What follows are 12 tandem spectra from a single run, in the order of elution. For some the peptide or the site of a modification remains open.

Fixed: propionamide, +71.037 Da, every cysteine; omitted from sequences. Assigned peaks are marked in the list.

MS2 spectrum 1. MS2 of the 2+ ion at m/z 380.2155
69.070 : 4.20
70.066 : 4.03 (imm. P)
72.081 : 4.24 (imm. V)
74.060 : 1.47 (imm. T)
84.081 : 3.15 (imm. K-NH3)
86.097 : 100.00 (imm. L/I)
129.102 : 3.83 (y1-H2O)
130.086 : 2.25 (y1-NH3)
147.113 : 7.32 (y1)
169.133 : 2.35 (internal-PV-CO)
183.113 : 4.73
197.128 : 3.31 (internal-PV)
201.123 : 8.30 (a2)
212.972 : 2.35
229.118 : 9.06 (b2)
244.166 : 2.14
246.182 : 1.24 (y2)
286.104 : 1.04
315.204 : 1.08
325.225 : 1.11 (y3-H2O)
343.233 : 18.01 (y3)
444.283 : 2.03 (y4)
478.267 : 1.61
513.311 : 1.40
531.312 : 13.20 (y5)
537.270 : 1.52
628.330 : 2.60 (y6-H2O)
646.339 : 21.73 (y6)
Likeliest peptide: IDSTPVK [99%]

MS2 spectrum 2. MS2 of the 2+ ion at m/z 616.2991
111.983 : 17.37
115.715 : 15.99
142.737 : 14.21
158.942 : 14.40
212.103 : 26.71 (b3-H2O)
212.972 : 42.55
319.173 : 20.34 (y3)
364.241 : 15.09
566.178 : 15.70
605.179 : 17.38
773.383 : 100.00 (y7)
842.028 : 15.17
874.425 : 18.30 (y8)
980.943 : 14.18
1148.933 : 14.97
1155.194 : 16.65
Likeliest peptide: AGTQTPEEVGSR [90%]

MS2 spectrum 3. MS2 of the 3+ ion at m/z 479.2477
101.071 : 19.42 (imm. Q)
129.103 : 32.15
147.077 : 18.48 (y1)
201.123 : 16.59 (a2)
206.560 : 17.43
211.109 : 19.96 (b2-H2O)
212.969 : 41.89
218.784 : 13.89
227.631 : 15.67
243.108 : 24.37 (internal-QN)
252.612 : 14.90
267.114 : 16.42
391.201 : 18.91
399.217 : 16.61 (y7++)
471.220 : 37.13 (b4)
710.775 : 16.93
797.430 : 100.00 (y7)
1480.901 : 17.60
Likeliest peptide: EVQNPAPTQRPAQ [90%]

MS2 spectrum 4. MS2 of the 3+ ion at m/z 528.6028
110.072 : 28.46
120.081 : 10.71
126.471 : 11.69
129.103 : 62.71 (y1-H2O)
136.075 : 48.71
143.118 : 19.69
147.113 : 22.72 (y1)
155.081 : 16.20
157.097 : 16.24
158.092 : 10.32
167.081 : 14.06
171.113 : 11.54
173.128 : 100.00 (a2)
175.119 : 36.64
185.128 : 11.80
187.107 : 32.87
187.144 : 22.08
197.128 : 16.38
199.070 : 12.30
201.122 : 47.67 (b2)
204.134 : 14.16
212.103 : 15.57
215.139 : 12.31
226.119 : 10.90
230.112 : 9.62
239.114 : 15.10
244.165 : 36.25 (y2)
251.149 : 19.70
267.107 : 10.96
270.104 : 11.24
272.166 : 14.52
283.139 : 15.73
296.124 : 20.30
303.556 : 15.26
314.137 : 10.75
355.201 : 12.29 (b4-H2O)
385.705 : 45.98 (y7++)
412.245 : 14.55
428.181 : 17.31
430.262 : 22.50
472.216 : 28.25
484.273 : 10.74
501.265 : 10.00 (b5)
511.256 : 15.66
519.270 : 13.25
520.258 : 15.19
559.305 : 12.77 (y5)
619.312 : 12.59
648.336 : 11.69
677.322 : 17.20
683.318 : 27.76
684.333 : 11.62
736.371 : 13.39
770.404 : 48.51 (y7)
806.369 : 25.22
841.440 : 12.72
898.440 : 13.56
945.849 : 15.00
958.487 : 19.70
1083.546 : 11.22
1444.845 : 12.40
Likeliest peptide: SLATQPSEPNSEVPK [90%]

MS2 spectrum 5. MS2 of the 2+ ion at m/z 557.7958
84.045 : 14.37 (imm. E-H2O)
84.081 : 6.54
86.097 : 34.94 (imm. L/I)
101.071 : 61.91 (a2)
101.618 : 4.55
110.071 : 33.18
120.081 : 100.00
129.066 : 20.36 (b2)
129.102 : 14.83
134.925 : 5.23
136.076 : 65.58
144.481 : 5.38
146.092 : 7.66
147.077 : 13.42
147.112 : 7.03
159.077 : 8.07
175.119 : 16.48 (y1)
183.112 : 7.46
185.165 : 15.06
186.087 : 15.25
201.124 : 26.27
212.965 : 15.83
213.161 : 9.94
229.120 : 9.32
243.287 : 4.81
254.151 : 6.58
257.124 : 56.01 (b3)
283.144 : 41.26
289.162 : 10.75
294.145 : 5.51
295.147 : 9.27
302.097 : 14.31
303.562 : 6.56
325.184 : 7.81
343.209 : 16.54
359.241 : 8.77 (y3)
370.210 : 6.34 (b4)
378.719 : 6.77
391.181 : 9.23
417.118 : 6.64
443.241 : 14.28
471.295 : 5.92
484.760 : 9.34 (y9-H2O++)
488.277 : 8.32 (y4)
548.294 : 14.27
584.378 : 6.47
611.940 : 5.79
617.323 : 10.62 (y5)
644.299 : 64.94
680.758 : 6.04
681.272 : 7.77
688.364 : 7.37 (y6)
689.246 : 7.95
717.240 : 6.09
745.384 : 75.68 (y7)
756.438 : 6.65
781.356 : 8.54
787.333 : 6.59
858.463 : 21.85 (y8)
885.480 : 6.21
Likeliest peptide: AGQLGAEELAR [99%]

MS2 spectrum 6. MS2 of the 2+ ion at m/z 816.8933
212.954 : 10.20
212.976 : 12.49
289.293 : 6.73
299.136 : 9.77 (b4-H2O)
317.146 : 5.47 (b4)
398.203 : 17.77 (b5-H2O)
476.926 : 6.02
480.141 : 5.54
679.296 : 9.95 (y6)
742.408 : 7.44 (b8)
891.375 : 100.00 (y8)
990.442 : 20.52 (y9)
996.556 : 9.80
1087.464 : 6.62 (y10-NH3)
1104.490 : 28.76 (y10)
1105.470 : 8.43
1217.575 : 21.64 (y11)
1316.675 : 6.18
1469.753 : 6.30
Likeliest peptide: ASGTVLNVPDTSDNSR [90%]

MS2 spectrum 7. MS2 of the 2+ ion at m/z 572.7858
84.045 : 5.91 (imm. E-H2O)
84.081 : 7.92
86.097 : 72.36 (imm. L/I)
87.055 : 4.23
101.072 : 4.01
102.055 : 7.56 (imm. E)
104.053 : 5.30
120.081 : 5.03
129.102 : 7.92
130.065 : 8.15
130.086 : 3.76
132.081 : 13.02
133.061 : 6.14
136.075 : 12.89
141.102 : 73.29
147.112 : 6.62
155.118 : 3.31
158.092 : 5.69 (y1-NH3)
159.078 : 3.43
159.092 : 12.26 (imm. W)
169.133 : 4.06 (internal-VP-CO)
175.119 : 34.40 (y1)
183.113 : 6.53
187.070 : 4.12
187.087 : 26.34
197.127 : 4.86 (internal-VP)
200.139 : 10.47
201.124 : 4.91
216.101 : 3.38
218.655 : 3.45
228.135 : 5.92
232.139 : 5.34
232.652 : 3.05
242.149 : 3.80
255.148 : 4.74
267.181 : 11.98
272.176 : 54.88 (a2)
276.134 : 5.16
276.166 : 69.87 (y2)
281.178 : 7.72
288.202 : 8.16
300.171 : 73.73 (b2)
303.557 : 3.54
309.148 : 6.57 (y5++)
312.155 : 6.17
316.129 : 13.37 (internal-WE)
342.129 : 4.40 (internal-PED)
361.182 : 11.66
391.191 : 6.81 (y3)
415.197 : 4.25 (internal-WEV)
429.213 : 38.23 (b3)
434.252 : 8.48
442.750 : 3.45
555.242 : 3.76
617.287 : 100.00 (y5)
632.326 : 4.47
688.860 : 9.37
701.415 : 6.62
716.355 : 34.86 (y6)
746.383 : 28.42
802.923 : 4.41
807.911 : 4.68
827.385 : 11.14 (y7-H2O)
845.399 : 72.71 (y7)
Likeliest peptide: LWEVPEDTR [99%]

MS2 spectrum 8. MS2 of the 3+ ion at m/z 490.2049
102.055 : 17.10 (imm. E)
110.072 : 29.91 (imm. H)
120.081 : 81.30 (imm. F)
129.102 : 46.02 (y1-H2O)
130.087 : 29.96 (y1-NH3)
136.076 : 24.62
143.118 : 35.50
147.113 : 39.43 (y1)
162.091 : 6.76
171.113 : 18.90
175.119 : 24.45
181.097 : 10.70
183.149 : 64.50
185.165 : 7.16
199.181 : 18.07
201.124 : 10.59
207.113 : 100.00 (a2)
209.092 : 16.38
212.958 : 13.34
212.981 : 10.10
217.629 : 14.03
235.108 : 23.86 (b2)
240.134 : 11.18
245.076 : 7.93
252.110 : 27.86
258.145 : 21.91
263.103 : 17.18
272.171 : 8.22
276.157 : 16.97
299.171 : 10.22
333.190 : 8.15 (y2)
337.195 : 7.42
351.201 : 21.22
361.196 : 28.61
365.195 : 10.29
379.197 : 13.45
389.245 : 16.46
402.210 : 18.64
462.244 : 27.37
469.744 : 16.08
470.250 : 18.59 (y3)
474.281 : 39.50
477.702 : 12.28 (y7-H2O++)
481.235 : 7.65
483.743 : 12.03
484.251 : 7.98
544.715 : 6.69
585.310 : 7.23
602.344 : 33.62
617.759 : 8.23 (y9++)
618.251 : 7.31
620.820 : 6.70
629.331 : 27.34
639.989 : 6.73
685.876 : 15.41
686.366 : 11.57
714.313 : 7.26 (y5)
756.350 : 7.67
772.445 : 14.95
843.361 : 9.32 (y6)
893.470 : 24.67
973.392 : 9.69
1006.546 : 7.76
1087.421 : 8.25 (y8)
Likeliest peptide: SFFDEEEDHWK [99%]

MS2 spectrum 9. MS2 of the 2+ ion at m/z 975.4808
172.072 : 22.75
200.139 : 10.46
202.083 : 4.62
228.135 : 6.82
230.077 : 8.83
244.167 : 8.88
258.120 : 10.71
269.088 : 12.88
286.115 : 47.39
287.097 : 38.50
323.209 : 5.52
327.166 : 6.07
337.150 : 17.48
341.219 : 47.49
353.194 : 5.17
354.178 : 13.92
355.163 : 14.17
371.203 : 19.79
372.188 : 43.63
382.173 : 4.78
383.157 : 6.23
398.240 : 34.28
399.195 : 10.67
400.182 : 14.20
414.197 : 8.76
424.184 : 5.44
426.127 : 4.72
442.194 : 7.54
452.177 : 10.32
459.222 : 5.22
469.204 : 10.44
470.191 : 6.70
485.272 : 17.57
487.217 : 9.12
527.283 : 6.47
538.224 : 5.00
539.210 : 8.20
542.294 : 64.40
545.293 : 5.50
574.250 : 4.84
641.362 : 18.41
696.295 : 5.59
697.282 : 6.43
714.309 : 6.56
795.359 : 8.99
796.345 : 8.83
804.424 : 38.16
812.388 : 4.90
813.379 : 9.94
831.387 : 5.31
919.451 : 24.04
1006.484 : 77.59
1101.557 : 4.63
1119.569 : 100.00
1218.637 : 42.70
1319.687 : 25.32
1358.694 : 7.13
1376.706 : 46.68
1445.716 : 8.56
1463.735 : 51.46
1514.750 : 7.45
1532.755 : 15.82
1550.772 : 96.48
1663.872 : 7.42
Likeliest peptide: no reliable match

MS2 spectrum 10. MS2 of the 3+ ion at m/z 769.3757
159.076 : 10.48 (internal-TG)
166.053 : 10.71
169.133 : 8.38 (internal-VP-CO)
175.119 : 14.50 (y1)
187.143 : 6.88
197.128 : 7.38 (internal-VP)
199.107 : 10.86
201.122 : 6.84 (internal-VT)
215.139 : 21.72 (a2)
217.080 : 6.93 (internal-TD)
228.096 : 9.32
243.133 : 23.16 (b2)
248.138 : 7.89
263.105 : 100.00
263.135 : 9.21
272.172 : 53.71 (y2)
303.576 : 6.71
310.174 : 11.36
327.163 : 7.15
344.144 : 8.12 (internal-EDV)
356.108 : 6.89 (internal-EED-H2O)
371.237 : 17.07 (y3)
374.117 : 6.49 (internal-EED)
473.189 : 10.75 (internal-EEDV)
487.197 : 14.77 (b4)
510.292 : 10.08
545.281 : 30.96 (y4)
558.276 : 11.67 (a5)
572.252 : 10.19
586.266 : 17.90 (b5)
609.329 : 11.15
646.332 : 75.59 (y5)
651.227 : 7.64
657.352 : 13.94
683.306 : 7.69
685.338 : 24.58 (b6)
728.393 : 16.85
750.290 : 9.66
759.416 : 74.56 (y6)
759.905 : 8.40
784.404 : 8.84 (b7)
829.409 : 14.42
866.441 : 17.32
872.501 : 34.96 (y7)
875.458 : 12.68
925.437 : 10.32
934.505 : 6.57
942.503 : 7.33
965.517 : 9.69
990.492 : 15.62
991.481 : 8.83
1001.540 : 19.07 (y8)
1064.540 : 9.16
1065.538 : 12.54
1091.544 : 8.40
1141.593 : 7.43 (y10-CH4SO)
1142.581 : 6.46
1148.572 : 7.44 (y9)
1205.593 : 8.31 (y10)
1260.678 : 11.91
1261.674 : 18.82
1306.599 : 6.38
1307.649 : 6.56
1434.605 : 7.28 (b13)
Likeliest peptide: IEEDVVVTDTGM[+15.9949]ELLTCVPR [90%]

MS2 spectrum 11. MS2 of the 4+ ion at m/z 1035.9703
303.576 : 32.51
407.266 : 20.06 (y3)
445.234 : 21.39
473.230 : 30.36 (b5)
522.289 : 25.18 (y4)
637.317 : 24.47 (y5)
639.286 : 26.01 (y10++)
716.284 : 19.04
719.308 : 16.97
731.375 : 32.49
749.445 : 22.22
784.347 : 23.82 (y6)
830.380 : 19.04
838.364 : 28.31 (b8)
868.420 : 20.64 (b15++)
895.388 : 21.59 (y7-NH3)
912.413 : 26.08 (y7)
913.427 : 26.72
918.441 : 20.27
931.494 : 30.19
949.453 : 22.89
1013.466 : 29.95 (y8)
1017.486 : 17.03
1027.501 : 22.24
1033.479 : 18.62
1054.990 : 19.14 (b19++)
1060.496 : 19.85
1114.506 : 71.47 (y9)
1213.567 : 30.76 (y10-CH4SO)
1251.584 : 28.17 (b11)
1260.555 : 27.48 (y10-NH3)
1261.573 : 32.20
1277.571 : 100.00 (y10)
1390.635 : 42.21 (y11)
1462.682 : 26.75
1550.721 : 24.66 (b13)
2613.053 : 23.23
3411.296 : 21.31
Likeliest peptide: TGSNLSYDIHYWIGQASSQDEQGAAAIYTTQM[+15.9949]DDFLK [90%]

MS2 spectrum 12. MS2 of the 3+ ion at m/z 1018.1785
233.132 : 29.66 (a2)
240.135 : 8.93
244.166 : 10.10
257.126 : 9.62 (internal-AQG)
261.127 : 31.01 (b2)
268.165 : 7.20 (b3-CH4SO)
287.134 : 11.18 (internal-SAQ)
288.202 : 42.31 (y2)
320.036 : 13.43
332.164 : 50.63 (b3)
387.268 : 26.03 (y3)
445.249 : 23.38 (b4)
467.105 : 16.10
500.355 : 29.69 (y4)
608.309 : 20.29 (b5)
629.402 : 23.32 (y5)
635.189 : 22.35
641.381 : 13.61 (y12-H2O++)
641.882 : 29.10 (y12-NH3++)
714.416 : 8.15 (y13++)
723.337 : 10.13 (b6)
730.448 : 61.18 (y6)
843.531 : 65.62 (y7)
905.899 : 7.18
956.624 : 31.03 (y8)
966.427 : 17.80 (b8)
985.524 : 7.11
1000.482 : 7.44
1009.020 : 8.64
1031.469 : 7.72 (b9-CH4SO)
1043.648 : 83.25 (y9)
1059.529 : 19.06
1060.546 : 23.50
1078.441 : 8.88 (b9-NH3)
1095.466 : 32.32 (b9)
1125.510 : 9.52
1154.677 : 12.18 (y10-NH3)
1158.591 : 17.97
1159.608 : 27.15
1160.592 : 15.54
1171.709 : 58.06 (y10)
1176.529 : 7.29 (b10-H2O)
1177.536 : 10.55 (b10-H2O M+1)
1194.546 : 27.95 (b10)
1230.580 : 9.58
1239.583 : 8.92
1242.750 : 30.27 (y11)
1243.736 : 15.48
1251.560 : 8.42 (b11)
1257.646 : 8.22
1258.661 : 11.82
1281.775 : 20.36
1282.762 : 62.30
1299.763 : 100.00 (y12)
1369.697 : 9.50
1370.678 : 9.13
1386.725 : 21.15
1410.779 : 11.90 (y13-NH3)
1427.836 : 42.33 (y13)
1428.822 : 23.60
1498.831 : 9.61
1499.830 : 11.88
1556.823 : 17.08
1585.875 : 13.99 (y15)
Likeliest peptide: M[+15.9949]IALYDNEEVGSESAQGAQSLLTELVLR [99%]

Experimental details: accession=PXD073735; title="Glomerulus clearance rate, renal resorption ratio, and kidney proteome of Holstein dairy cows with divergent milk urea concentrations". Origin (species): Bos taurus. Experimental condition: strain: German Holstein; material: kidney cortex and medulla; medium: total mixed ration, 15% crude protein. Digestion was done with trypsin. Tandem mass spectra were obtained on Q Exactive HF.